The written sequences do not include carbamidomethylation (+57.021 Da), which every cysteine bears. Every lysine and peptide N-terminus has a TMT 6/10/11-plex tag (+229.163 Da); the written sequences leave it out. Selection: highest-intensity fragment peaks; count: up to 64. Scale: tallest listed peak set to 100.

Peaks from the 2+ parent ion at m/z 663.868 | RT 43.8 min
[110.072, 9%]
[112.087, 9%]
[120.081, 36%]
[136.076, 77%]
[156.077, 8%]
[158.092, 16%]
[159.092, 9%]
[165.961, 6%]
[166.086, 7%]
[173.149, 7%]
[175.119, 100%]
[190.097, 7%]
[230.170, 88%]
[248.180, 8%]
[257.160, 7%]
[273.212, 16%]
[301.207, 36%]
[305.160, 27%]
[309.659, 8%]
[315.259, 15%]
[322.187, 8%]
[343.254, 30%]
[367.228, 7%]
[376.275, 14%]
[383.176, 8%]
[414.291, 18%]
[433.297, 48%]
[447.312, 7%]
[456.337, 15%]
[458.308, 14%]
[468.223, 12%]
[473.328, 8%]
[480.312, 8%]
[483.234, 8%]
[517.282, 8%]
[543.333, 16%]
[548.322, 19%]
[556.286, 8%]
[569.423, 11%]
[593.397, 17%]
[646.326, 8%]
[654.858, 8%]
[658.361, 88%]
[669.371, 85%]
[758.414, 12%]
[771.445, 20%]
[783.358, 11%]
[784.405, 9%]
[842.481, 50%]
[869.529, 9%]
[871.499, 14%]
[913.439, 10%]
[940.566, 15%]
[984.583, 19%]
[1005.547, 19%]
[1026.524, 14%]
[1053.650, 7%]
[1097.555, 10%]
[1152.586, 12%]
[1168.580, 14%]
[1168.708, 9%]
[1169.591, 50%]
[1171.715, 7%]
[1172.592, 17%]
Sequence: ALEDIAYFR
Match probability: 0.99
Formula: C59[13C]4H96N13[15N]O17 | Intensity explained: 59% | Backbone bonds with an ion: 8 of 8 | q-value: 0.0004 | Measured neutral mass: 1325.721 Da | Residues whose order the peaks leave open: none
What each peak is:
y1: 175.119
y2: 322.187
y4: 556.286
y5: 669.371
y6: 784.405
y7: 913.439
y8: 1026.524
b1: 301.207
b2: 414.291
b3: 543.333
b4: 658.361
b5: 771.445
b6: 842.481
b7: 1005.547
y1-NH3: 158.092
y2-NH3: 305.160
y3-NH3: 468.223
a1: 273.212
p-H2O++: 654.858
Imm-R-NH3: 112.087
Imm-F: 120.081
Imm-Y: 136.076
whole tag: 230.170

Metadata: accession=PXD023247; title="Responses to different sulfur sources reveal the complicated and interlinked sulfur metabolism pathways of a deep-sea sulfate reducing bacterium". The sample material stems from Oceanidesulfovibrio marinus. Experimental condition: run type: fraction series; strain: CS1; material: cells. Protease for the digest: trypsin. Acquired on Q Exactive Plus with HCD.